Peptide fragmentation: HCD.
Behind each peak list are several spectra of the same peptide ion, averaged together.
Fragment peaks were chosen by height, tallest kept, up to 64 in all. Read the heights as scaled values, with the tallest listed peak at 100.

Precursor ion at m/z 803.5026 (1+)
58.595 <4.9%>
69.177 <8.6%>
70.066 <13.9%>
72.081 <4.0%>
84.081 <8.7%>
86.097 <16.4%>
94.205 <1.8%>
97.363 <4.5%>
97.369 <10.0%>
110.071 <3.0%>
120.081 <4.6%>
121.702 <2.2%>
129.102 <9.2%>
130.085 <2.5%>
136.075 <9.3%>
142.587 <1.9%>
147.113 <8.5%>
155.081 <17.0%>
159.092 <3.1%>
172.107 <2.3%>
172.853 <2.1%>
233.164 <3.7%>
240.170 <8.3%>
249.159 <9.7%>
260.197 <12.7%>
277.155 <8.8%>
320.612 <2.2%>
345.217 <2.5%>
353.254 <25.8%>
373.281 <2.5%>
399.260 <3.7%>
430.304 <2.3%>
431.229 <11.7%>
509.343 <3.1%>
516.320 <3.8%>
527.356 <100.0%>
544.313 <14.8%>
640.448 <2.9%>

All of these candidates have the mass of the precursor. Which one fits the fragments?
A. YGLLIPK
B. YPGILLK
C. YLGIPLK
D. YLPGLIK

The answer is D.

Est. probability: 0.99
Peak assignments:
- y1 +K, 147.113
- y2 +I, 260.197
- y3 +L, 373.281
- y4 +G, 430.304
- y5 +P, 527.356
- b2 +YL, 277.155
- b4 +PG, 431.229
- b5 +L, 544.313
- y1-H2O, 129.102
- a2, 249.159
- a5, 516.320
- int(PG), 155.081
- imm(P), 70.066
- imm(K-NH3), 84.081
- imm(L/I), 86.097
- imm(Y), 136.075